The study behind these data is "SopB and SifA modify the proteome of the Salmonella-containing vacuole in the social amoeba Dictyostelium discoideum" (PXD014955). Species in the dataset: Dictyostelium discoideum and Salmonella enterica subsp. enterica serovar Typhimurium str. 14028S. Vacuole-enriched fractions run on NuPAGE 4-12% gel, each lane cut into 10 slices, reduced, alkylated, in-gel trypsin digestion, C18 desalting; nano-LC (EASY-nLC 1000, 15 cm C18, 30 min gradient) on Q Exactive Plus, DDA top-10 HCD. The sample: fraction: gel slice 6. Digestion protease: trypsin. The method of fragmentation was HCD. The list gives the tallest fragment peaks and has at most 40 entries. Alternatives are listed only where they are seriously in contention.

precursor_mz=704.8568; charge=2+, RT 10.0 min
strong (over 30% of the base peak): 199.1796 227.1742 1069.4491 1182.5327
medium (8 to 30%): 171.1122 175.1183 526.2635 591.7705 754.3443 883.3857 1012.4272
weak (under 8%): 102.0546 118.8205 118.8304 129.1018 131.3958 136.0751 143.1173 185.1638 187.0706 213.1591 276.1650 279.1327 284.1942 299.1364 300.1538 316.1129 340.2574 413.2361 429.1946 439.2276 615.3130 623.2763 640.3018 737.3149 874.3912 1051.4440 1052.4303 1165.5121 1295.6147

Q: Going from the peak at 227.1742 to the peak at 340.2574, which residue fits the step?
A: Gap of 113.0832 observed, consistent with residue mass 113.0841 for leucine or isoleucine (L/I).

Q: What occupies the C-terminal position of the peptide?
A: Arginine, i.e. R.

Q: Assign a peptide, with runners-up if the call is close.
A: IIIGEENNSYTR
Confidence: 99%

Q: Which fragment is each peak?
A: imm(E) 102.0546, imm(Y) 136.0751, IG-CO internal 143.1173, IG internal 171.1122, y1 175.1183, GE internal 187.0706, a2 199.1796, b2 227.1742, y2 276.1650, IIG internal 284.1942, IGE internal 300.1538, GEE internal 316.1129, b3 340.2574, IIGE internal 413.2361, IGEE internal 429.1946, y3 439.2276, y4 526.2635, y10++ 591.7705, y5-NH3 623.2763, y5 640.3018, y6-NH3 737.3149, y6 754.3443, y7 883.3857, y8 1012.4272, y9-H2O 1051.4440, y9-NH3 1052.4303, y9 1069.4491, y10-NH3 1165.5121, y10 1182.5327, y11 1295.6147

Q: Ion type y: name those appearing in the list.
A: y1, y2, y3, y4, y5, y6, y7, y8, y9, y10 and y11.

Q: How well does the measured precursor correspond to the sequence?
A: The theoretical value, m/z 704.8570, yields a relative error of -0.3 ppm.

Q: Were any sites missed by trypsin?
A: Zero.

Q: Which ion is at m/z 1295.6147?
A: m/z 1295.6147 is due to y11, that is, the last 11 residues (IIGEENNSYTR), charge 1+.